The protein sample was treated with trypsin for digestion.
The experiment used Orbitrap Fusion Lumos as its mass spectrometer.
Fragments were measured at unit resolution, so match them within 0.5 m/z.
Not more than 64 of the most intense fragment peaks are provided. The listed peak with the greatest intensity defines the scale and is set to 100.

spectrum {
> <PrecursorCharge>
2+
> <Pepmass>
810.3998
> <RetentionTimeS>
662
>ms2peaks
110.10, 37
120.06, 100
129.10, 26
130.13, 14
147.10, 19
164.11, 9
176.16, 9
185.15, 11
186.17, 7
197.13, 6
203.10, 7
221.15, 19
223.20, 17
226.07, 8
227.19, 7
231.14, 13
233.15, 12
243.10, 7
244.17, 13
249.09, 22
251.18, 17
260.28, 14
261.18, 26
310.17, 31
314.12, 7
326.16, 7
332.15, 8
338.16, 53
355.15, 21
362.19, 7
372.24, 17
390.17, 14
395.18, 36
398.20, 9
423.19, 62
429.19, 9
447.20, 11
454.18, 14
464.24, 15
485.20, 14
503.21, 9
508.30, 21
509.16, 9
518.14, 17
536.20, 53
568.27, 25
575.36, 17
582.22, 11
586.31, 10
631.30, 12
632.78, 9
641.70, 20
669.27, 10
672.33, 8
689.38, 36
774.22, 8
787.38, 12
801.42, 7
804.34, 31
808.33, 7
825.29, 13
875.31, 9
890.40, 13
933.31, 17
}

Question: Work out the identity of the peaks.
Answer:
Imm-F	120.06
y1-H2O	129.10
y1	147.10
a2	197.13
y2-H2O	243.10
y2-NH3	244.17
y2	261.18
a3	310.17
b3	338.16
y3-H2O	372.24
y3	390.17
b4	485.20
y4	518.14
b5-H2O or y10^2+	568.27
y5	575.36
b5	586.31
b6-H2O	669.27
y6-NH3	672.33
y6	689.38
y7-NH3	787.38
precursor-H2O^2+	801.42
y7	804.34
y8	933.31

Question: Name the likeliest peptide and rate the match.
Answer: [Gln->pyro-Glu]-QLIFTTEDNGKENK (0.99)

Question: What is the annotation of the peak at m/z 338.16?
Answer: At m/z 338.16: b3, corresponding to the first 3 residues (QLI), charge 1+.

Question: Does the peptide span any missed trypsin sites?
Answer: The sequence shows 1: after K11.

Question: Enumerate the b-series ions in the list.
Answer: b3, b4 and b5.